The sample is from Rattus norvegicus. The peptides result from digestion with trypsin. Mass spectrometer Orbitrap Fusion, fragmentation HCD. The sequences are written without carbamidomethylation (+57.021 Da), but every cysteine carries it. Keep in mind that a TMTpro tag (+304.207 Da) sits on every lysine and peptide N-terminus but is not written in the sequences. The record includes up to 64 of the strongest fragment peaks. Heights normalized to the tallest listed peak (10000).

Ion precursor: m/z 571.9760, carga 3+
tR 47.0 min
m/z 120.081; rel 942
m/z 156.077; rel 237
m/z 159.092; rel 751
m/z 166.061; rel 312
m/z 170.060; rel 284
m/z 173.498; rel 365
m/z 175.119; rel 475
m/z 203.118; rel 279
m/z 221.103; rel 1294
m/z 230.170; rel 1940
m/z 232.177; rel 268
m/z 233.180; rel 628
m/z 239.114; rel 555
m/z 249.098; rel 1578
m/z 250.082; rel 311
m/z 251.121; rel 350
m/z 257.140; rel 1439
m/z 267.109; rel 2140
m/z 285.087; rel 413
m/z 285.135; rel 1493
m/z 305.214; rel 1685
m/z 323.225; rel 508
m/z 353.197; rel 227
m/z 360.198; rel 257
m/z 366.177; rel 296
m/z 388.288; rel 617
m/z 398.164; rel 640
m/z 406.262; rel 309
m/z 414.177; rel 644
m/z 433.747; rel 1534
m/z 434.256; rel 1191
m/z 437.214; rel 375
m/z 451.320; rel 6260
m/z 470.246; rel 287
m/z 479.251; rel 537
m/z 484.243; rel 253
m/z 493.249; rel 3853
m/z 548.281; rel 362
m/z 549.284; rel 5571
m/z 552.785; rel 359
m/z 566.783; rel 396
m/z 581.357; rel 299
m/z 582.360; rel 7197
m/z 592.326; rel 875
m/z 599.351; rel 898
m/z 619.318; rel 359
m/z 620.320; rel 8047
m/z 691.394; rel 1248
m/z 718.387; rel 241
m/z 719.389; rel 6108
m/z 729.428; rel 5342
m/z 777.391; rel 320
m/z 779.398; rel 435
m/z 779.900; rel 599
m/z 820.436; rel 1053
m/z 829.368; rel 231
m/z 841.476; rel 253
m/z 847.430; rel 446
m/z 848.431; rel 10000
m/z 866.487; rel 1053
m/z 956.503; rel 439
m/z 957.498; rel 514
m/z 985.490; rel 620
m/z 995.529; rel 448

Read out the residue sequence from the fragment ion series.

The uncharged mass of the precursor at m/z 571.9760 (3+) is 1712.906 Da.

y ions, from the C-terminus, starting at water plus a proton (19.018):
y1 451.320: +432.302 = K(+304.21)
y2 582.360: +131.040 = M
y3 729.428: +147.068 = F
y4 866.487: +137.059 = H
y5 995.529: +129.042 = E
Remainder from the last y ion to MH+: 718.38 = an unassigned stretch

b ladder from the N-terminus, baseline proton = 1.007:
b1 434.256: +433.249 = E with the terminal +304.21
b2 549.284: +115.028 = D
b3 620.320: +71.036 = A
b4 719.389: +99.069 = V
b5 848.431: +129.042 = E
b6 985.490: +137.059 = H
The gap from the last b ion to the whole peptide (MH+, less water) is 710.41, which corresponds to an unassigned stretch

Match = EDAVEHFMK, mass (calc.) = 1712.905 Da.

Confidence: 99%
Annotation: {"451.320": "y_1", "582.360": "y_2", "729.428": "y_3", "866.487": "y_4", "433.747": "y_4^2", "995.529": "y_5", "434.256": "b_1", "549.284": "b_2", "620.320": "b_3", "719.389": "b_4", "848.431": "b_5", "985.490": "b_6", "493.249": "b_6^2", "566.783": "b_7^2", "484.243": "b_6-H2O^2", "406.262": "a_1", "592.326": "a_3", "691.394": "a_4", "820.436": "a_5", "957.498": "a_6", "239.114": "int EH-CO", "249.098": "int EH-H2O", "257.140": "int HF-CO", "267.109": "int EH", "285.135": "int HF", "366.177": "int VEH", "414.177": "int EHF", "437.214": "int AVEH", "120.081": "immonium F", "305.214": "intact tag"}